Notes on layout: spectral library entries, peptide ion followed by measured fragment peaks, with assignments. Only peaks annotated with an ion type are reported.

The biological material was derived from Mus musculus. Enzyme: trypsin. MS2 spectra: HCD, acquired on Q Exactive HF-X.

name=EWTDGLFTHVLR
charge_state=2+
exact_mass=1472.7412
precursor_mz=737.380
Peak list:
110.072:76% [immonium H] 120.081:66% [immonium F] 175.119:83% [y1] 288.133:51% [a2] 298.119:40% [b2-H2O] 524.325:39% [y4] 625.382:50% [y5] 728.372:72% [precursor-H2O 2+] 772.445:100% [y6] 942.554:72% [y8]
1057.578:62% [y9] 1158.625:83% [y10]
Posterior probability: 99%

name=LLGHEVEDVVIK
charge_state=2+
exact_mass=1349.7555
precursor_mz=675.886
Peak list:
110.072:29% [immonium H] 129.103:83% [y1-H2O] 130.086:35% [y1-NH3] 147.113:100% [y1] 199.180:34% [a2] 260.197:38% [y2] 284.197:36% [b3] 534.294:30% [y9 2+] 562.802:54% [y10 2+] 619.344:25% [y11 2+]
801.481:17% [y7] 893.438:21% [b8] 930.519:23% [y8] 992.508:28% [b9] 1091.577:27% [b10] 1124.605:18% [y10]
Posterior probability: 99%

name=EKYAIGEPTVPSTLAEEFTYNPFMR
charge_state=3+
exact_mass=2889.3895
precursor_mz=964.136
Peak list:
120.081:27% [immonium F] 136.076:24% [immonium Y] 157.134:8% [internal AI-CO] 175.119:31% [y1] 181.098:18% [internal PT-H2O] 185.129:10% [internal AI] 199.108:9% [internal PT] 201.087:11% [internal AE] 240.135:13% [b2-H2O] 258.146:11% [b2]
268.130:25% [internal PST-H2O] 280.166:25% [internal PTV-H2O] 286.141:13% [internal PST] 298.176:14% [internal PTV] 306.160:10% [y2] 399.225:11% [internal PSTL] 470.263:16% [internal PSTLA] 533.252:8% [y4-NH3] 550.282:88% [y4] 587.321:11% [b5-H2O]
599.303:20% [internal PSTLAE] 605.331:16% [b5] 662.350:10% [b6] 664.324:75% [y5] 678.351:15% [b13-H2O 2+] 773.383:20% [b7-H2O] 791.391:29% [b7] 827.387:88% [y6] 901.922:14% [y15 2+] 908.457:9% [b17 2+]
928.435:100% [y7] 958.466:13% [precursor-NH3 3+] 971.475:9% [b9-H2O] 989.493:11% [b9] 1023.508:8% [b19-H2O 2+] 1070.551:25% [b10-H2O] 1075.507:98% [y8] 1088.563:71% [b10] 1204.548:45% [y9] 1333.596:38% [y10]
1404.631:27% [y11]
Posterior probability: 99%

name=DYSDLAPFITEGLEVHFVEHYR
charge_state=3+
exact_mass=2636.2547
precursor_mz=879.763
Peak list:
120.081:14% [immonium F] 136.076:17% [immonium Y] 175.119:19% [y1] 245.129:18% [internal PF] 251.103:59% [a2] 279.097:27% [b2] 358.213:9% [internal PFI] 366.129:11% [b3] 463.147:7% [b4-H2O] 475.241:7% [y3]
481.156:17% [b4] 566.248:9% [a5] 594.235:12% [b5] 604.282:10% [y4] 665.278:8% [b6] 703.347:7% [y5] 808.401:13% [y13 2+] 850.420:10% [y6] 938.474:8% [y15 2+] 938.974:10% [y15 2+ M+1]
987.001:100% [y16 2+] 1022.517:42% [y17 2+] 1079.052:8% [y18 2+] 1180.083:8% [y20 2+] 1215.588:10% [y9] 1385.694:11% [y11] 1615.779:10% [y13]
Posterior probability: 99%